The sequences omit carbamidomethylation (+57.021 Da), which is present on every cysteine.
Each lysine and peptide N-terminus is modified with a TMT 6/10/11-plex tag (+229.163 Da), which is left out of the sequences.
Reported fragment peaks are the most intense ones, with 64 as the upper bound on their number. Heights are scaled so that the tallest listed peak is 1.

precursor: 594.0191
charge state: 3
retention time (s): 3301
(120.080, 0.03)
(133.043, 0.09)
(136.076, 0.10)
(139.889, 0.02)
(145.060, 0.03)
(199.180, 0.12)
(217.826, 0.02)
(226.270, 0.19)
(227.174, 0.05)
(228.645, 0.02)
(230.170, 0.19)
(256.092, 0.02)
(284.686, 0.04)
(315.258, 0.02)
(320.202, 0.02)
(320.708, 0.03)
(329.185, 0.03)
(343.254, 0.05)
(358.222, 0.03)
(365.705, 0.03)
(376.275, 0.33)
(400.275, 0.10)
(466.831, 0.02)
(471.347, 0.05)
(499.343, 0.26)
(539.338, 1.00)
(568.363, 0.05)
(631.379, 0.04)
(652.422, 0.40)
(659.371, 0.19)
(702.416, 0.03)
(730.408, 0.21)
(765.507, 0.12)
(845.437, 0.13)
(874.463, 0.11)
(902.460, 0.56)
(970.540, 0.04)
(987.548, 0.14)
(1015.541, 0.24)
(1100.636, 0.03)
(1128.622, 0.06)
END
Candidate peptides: {"LGVCAN[Deamidated]GLLIYK": 0.99}
Mods: deamidation on N6
Molecular formula: C76[13C]8H140N16[15N]2O21S
Share of listed intensity explained: 88%
Cleavages seen: 11 of 11
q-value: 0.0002
From protein: Band 4.1-like protein 2 (EPB41L2, O43491)
Protein positions: 421-432
Organism: Homo sapiens
Measured neutral mass: 1779.035 Da
Residues whose order the peaks leave open: none
Peak annotations: Imm-C(cam) 133.043, Imm-Y 136.076, internal-LL-CO 199.180, internal-LL 227.174, tag ion 230.170, a1 315.258, b1 343.254, y1 376.275, b2 400.275, a3 471.347, b3 499.343, y2 539.338, a4 631.379, y3 652.422, b4 659.371, a5 702.416, b5 730.408, y4 765.507, b6 845.437, a7 874.463, b7 902.460, a8 987.548, b8 1015.541, a9 1100.636, b9 1128.622

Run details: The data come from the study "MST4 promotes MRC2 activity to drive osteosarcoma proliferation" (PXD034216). Taxon: Homo sapiens. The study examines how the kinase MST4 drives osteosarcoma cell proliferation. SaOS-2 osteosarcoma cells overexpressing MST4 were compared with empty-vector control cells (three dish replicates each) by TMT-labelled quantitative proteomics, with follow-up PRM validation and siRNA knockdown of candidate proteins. Experimental condition: strain: SaOS-2; material: osteosarcoma cells; tmt mix: MST4 overexpression and empty vector control, three replicates each. Proteins were proteolysed with trypsin. Run on Orbitrap Fusion, fragmented with HCD.